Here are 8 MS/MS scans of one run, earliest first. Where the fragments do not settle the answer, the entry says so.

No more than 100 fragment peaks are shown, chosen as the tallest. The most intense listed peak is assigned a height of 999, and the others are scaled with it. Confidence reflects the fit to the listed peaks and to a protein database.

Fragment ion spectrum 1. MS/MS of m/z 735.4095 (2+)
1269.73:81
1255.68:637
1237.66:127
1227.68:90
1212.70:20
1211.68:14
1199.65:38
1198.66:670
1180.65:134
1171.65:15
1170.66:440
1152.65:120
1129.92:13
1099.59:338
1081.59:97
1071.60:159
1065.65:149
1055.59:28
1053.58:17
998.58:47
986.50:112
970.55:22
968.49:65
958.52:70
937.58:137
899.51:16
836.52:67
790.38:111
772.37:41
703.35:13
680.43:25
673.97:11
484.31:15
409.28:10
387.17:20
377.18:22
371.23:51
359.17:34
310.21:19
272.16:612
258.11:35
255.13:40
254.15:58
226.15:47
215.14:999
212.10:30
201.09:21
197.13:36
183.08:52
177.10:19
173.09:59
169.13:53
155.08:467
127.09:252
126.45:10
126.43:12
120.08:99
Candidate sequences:
* EAGFQTRPVLVGPV, very strong
Precursor mass error: +0.4 ppm | Share of listed intensity explained: 91% | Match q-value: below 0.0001
Peak identities: 215.14 [y2 +PV] | 272.16 [y3 +G] | 371.23 [y4 +V] | 484.31 [y5 +L] | 680.43 [y7 +PV] | 836.52 [y8 +R] | 937.58 [y9 +T] | 1065.65 [y10 +Q] | 1212.70 [y11 +F] | 1269.73 [y12 +G] | 201.09 [b2 +EA] | 258.11 [b3 +G] | 790.38 [b7] | 986.50 [b9 +PV] | 1099.59 [b10 +L] | 1198.66 [b11 +V] | 1255.68 [b12 +G] | 197.13 [y2-H2O] | 254.15 [y3-H2O] | 183.08 [b2-H2O] | 387.17 [b4-H2O] | 772.37 [b7-H2O] | 968.49 [b9-H2O] | 1081.59 [b10-H2O] | 1180.65 [b11-H2O] | 1237.66 [b12-H2O] | 173.09 [a2] | 1071.60 [a10] | 1170.66 [a11] | 1227.68 [a12] | 127.09 [int GP-CO] | 155.08 [int GP] | 310.21 [int PVL] | 359.17 [int FQT-H2O] | 377.18 [int FQT] | 409.28 [int PVLV] | 120.08 [imm F]

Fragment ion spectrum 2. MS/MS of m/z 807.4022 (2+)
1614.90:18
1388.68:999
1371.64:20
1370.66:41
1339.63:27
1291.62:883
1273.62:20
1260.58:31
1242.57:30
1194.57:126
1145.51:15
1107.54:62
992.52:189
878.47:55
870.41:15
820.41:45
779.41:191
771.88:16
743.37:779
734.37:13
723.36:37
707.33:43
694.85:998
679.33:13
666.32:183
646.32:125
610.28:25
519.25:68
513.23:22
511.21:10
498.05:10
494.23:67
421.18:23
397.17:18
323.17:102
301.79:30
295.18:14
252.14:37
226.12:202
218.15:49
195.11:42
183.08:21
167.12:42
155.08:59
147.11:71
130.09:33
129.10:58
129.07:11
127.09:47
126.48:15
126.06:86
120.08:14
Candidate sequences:
* AGPPPSDNVLFN[Ammonia-loss]GFAK, moderate
Peak identities: 147.11 [y1 +K] | 218.15 [y2 +A] | 519.25 [y5 +N[Ammonia-loss]GF] | 666.32 [y6 +F] | 779.41 [y7 +L] | 878.47 [y8 +V] | 992.52 [y9 +N] | 1107.54 [y10 +D] | 1194.57 [y11 +S] | 1291.62 [y12 +P] | 646.32 [y12++] | 1388.68 [y13 +P] | 694.85 [y13++] | 743.37 [y14++ +P] | 771.88 [y15++ +G] | 129.07 [b2 +AG] | 226.12 [b3 +P] | 323.17 [b4 +P] | 129.10 [y1-H2O] | 130.09 [y1-NH3] | 1273.62 [y12-H2O] | 1370.66 [y13-H2O] | 734.37 [y14-H2O++] | 295.18 [a4] | 127.09 [int GP-CO] | 155.08 [int GP] | 167.12 [int PP-CO] | 195.11 [int PP] | 252.14 [int GPP] | 494.23 [int PPPSD] | 511.21 [int PPSDN] | 513.23 [int PSDNV] | 610.28 [int PPSDNV] | 120.08 [imm F]

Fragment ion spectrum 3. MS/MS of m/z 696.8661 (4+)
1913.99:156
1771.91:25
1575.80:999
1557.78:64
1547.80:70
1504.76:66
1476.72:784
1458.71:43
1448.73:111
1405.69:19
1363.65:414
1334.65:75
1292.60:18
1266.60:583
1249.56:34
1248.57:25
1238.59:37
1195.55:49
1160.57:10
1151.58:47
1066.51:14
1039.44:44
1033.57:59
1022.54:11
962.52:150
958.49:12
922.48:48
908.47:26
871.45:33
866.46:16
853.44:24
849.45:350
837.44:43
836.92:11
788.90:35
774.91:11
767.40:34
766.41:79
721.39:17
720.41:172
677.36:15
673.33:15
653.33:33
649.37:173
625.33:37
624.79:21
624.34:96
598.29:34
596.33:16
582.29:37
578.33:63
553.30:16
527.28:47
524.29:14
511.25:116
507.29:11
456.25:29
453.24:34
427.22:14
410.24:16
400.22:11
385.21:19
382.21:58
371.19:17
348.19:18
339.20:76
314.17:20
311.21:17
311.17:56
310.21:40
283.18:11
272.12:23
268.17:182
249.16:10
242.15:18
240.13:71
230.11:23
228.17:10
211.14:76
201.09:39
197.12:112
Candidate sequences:
* VKGDLGHETEEAPLVPVAAPAAAAELAAS, strong
Precursor mass error: +0.4 ppm | Share of listed intensity explained: 68% | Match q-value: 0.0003
Peak identities: 871.45 [y10] | 228.17 [b2 +VK] | 400.22 [b4 +GD] | 1066.51 [b10] | 1195.55 [b11 +E] | 598.29 [b11++] | 1266.60 [b12 +A] | 1363.65 [b13 +P] | 1476.72 [b14 +L] | 1575.80 [b15 +V] | 836.92 [b16++ +P] | 1771.91 [b17 +V] | 1913.99 [b19 +AA] | 230.11 [y3-H2O] | 853.44 [y10-H2O] | 1334.65 [y28-NH3++] | 211.14 [b2-NH3] | 268.17 [b3-NH3] | 382.21 [b4-H2O] | 553.30 [b6-NH3] | 1248.57 [b12-H2O] | 1249.56 [b12-NH3] | 624.79 [b12-H2O++] | 673.33 [b13-H2O++] | 1458.71 [b14-H2O] | 1557.78 [b15-H2O] | 1238.59 [a12] | 1448.73 [a14] | 1547.80 [a15] | 201.09 [int EA] | 240.13 [int AAP] | 242.15 [int VAA] | 272.12 [int AAE] | 310.21 [int PLV] | 311.17 [int AAPA] | 314.17 [int AEL] | 339.20 [int PVAA] | 385.21 [int AAEL] | 507.29 [int PVAAPA] | 511.25 [int PAAAAE]

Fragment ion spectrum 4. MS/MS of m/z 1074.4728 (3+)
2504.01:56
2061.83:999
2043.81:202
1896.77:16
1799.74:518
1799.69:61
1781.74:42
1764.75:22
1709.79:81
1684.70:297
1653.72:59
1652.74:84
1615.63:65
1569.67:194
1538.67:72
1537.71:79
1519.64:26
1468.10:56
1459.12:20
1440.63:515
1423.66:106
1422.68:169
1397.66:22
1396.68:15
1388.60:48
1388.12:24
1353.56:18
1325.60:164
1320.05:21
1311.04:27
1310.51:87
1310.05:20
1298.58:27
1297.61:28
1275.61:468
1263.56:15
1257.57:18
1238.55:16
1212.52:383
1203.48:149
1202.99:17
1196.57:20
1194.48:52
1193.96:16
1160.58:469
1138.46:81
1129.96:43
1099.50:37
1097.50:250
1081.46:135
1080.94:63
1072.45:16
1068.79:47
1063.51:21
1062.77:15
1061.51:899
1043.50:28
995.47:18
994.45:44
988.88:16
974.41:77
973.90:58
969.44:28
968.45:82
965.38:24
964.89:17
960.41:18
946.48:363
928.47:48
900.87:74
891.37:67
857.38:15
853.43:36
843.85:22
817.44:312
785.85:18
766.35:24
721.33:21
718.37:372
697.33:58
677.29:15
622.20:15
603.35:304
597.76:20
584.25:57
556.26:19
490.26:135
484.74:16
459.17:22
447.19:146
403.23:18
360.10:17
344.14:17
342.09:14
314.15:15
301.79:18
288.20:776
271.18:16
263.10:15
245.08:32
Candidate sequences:
* PSFDHLRDEDLDEDDFDVDEVDISDIR, very strong
Precursor mass error: +0.3 ppm | Share of listed intensity explained: 85% | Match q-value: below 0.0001
Peak identities: 288.20 [y2 +IR] | 403.23 [y3 +D] | 490.26 [y4 +S] | 603.35 [y5 +I] | 718.37 [y6 +D] | 817.44 [y7 +V] | 946.48 [y8 +E] | 1061.51 [y9 +D] | 1160.58 [y10 +V] | 1275.61 [y11 +D] | 1422.68 [y12 +F] | 1537.71 [y13 +D] | 1652.74 [y14 +D] | 1781.74 [y15 +E] | 1896.77 [y16 +D] | 1388.12 [y23++] | 447.19 [b4] | 584.25 [b5 +H] | 697.33 [b6 +L] | 853.43 [b7 +R] | 968.45 [b8 +D] | 484.74 [b8++] | 1097.50 [b9 +E] | 1212.52 [b10 +D] | 1325.60 [b11 +L] | 1440.63 [b12 +D] | 1569.67 [b13 +E] | 1684.70 [b14 +D] | 1799.74 [b15 +D] | 973.90 [b16++ +F] | 2061.83 [b17 +D] | 1080.94 [b18++ +V] | 1138.46 [b19++ +D] | 1202.99 [b20++ +E] | 2504.01 [b21 +V] | 1310.05 [b22++ +D] | 271.18 [y2-NH3] | 928.47 [y8-H2O] | 1043.50 [y9-H2O] | 1764.75 [y15-NH3] | 314.15 [b3-H2O] | 597.76 [b10-H2O++] | 891.37 [b15-H2O++] | 964.89 [b16-H2O++] | 965.38 [b16-NH3++] | 2043.81 [b17-H2O] | 1072.45 [b18-NH3++] | 1129.96 [b19-NH3++] | 1193.96 [b20-H2O++] | 1194.48 [b20-NH3++] | 1459.12 [b25-NH3++] | 556.26 [a5] | 1068.79 [parent-NH3+++] | 245.08 [int DE] | 263.10 [int FD] | 342.09 [int DED-H2O] | 344.14 [int DLD] | 360.10 [int DED] | 459.17 [int DVDE]

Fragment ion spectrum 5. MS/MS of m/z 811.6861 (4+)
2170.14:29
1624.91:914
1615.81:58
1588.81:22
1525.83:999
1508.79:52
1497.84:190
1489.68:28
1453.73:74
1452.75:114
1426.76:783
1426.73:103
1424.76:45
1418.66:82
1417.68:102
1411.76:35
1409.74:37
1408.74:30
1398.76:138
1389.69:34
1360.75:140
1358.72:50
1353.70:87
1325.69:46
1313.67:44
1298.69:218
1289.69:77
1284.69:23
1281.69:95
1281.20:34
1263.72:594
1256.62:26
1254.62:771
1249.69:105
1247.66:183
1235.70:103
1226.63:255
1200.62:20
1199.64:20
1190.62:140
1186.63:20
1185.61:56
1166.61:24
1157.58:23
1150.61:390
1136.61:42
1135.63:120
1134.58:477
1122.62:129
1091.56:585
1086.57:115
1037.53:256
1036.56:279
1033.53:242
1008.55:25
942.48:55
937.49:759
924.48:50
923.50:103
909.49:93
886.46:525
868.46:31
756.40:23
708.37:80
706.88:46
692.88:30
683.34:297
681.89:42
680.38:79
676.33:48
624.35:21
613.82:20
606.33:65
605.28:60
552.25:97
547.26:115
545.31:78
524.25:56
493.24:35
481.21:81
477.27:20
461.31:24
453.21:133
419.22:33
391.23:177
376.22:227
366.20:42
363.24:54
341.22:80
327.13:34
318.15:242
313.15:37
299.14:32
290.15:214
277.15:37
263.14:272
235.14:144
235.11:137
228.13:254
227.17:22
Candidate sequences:
* INIKDTTHNLLYVVPTNPHPPPVPGYYAL, strong
Precursor mass error: +0.8 ppm | Share of listed intensity explained: 43% | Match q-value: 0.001
Peak identities: 366.20 [y3 +YAL] | 683.34 [y6 +PGY] | 909.49 [y17++] | 1508.79 [y27++] | 228.13 [b2 +IN] | 341.22 [b3 +I] | 923.50 [b8] | 1037.53 [b9 +N] | 1150.61 [b10 +L] | 1263.72 [b11 +L] | 1426.76 [b12 +Y] | 1525.83 [b13 +V] | 1624.91 [b14 +V] | 1281.20 [b23++] | 1408.74 [b12-H2O] | 1409.74 [b12-NH3] | 1008.55 [b18-H2O++] | 1122.62 [a10] | 1497.84 [a13] | 313.15 [int PTN] | 318.15 [int PGY] | 376.22 [int LYV] | 391.23 [int PPPV] | 481.21 [int PGYY] | 545.31 [int PPPVPG] | 547.26 [int PTNPH] | 552.25 [int PGYYA]

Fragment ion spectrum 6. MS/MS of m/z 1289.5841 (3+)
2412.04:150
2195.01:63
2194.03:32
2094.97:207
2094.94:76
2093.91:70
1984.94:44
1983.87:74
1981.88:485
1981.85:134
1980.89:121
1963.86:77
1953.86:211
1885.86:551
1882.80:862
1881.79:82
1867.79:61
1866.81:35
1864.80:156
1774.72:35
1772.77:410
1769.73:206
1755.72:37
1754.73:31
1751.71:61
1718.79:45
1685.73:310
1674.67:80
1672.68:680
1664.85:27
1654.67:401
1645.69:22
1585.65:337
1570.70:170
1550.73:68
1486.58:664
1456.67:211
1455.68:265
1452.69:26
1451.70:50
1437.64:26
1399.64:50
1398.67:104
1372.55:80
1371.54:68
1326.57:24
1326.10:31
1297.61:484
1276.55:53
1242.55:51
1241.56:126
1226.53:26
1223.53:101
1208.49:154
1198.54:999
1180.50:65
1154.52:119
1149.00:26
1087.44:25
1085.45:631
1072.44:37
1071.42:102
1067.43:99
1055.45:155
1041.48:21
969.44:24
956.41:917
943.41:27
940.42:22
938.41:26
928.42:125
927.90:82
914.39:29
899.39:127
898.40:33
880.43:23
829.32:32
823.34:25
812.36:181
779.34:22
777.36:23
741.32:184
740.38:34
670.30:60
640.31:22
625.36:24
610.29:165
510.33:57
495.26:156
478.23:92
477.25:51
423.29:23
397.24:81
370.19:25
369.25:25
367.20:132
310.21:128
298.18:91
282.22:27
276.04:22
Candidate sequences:
* C[Pyro-carbamidomethyl]C[Carbamidomethyl]KPGGWIEHYDVSPLVLSDDGTVLEGSAMDQYGK, moderate
Peak identities: 367.20 [y3 +YGK] | 495.26 [y4 +Q] | 610.29 [y5 +D] | 741.32 [y6 +M] | 812.36 [y7 +A] | 899.39 [y8 +S] | 956.41 [y9 +G] | 1085.45 [y10 +E] | 1198.54 [y11 +L] | 1297.61 [y12 +V] | 1398.67 [y13 +T] | 1455.68 [y14 +G] | 1570.70 [y15 +D] | 1685.73 [y16 +D] | 1772.77 [y17 +S] | 1885.86 [y18 +L] | 1984.94 [y19 +V] | 2195.01 [y21 +PL] | 829.32 [b7] | 1071.42 [b9 +IE] | 1208.49 [b10 +H] | 1371.54 [b11 +Y] | 1486.58 [b12 +D] | 1585.65 [b13 +V] | 1672.68 [b14 +S] | 1769.73 [b15 +P] | 1882.80 [b16 +L] | 1981.88 [b17 +V] | 2094.97 [b18 +L] | 1149.00 [b20++ +SD] | 2412.04 [b21 +D] | 477.25 [y4-H2O] | 478.23 [y4-NH3] | 938.41 [y9-H2O] | 1067.43 [y10-H2O] | 640.31 [y12-H2O++] | 1437.64 [y14-H2O] | 1754.73 [y17-H2O] | 1755.72 [y17-NH3] | 1654.67 [b14-H2O] | 1751.71 [b15-H2O] | 1864.80 [b16-H2O] | 1963.86 [b17-H2O] | 1226.53 [b22-NH3++] | 1276.55 [b23-H2O++] | 1326.10 [b24-H2O++] | 1326.57 [b24-NH3++] | 276.04 [a2] | 1180.50 [a10] | 298.18 [int SPL] | 310.21 [int PLV] | 397.24 [int VSPL] | 423.29 [int PLVL] | 510.33 [int PLVLS] | 625.36 [int PLVLSD] | 1372.55 [b11 isotope]

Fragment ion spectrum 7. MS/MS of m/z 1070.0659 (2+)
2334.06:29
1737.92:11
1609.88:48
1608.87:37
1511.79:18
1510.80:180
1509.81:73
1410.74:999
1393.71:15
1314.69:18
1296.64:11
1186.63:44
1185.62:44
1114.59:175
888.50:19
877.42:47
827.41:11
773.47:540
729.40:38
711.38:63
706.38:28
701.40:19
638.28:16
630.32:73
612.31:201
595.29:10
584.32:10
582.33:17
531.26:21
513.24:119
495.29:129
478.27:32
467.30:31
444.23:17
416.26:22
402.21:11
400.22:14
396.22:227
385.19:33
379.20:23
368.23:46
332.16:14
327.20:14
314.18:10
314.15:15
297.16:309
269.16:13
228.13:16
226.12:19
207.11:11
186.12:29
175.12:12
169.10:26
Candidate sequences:
* SFPAQVVPQAPEDPLFGLAR, very strong
Precursor mass error: +0.6 ppm | Share of listed intensity explained: 83% | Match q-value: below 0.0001
Peak identities: 175.12 [y1 +R] | 416.26 [y4 +GLA] | 773.47 [y7 +PLF] | 1114.59 [y10 +PED] | 1185.62 [y11 +A] | 1410.74 [y13 +PQ] | 1509.81 [y14 +V] | 1608.87 [y15 +V] | 332.16 [b3 +SFP] | 531.26 [b5 +AQ] | 630.32 [b6 +V] | 729.40 [b7 +V] | 1393.71 [y13-NH3] | 314.15 [b3-H2O] | 385.19 [b4-H2O] | 513.24 [b5-H2O] | 612.31 [b6-H2O] | 711.38 [b7-H2O] | 207.11 [a2] | 701.40 [a7] | 169.10 [int PA] | 226.12 [int PQ] | 228.13 [int QV] | 297.16 [int PAQ] | 327.20 [int QVV] | 396.22 [int PAQV] | 444.23 [int FPAQ] | 495.29 [int PAQVV] | 638.28 [int PQAPED] | 1609.88 [y15 isotope]

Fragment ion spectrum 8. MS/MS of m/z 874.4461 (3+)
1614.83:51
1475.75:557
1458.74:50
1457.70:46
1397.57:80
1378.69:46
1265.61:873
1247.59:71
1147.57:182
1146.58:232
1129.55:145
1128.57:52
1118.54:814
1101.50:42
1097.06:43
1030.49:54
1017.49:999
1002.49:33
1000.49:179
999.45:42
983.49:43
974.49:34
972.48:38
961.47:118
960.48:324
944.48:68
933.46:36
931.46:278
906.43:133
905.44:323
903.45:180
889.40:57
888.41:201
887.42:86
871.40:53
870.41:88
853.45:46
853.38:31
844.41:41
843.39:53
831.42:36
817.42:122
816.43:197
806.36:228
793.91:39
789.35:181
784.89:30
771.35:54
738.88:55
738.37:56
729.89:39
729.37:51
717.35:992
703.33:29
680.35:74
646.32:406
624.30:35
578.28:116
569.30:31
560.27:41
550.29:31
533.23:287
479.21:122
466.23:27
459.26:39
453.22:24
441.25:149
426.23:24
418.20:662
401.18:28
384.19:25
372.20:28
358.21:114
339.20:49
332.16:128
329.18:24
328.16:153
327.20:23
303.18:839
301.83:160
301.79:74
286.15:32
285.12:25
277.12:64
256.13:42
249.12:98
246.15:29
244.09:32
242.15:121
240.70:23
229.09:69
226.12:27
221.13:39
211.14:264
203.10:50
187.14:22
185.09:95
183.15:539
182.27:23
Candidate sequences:
* TTFEVNNVIQPIFTGGSVALDN[Deamidated]GAR, very strong
Precursor mass error: +1.2 ppm | Share of listed intensity explained: 81% | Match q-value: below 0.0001
Peak identities: 246.15 [y2 +AR] | 303.18 [y3 +G] | 418.20 [y4 +N[Deamidated]] | 533.23 [y5 +D] | 646.32 [y6 +L] | 717.35 [y7 +A] | 816.43 [y8 +V] | 903.45 [y9 +S] | 960.48 [y10 +G] | 1017.49 [y11 +G] | 1118.54 [y12 +T] | 1265.61 [y13 +F] | 1378.69 [y14 +I] | 1475.75 [y15 +P] | 738.37 [y15++] | 203.10 [b2 +TT] | 479.21 [b4 +FE] | 578.28 [b5 +V] | 806.36 [b7 +NN] | 905.44 [b8 +V] | 1146.58 [b10 +IQ] | 286.15 [y3-NH3] | 401.18 [y4-NH3] | 1101.50 [y12-NH3] | 1247.59 [y13-H2O] | 624.30 [y13-H2O++] | 1458.74 [y15-NH3] | 729.37 [y15-H2O++] | 793.91 [y16-NH3++] | 185.09 [b2-H2O] | 332.16 [b3-H2O] | 560.27 [b5-H2O] | 789.35 [b7-NH3] | 887.42 [b8-H2O] | 888.41 [b8-NH3] | 1000.49 [b9-H2O] | 1128.57 [b10-H2O] | 1129.55 [b10-NH3] | 550.29 [a5] | 183.15 [int PI-CO] | 211.14 [int PI] | 221.13 [int TF-CO] | 226.12 [int QP] | 229.09 [int NN] | 242.15 [int IQ] | 249.12 [int TF] | 277.12 [int FE] | 327.20 [int NVI] | 328.16 [int VNN] | 339.20 [int IQP] | 358.21 [int PIF] | 441.25 [int NNVI]

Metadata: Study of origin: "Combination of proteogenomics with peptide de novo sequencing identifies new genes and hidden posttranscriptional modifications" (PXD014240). Source organism: Sordaria macrospora. The sample: strain: R19027 (wild type); genotype: wild type; genome: PRJNA391581; material: mycelium; time: 7 days; medium: BMM liquid medium; method: trypsin digestion, pH 8. Cleavage enzyme: trypsin.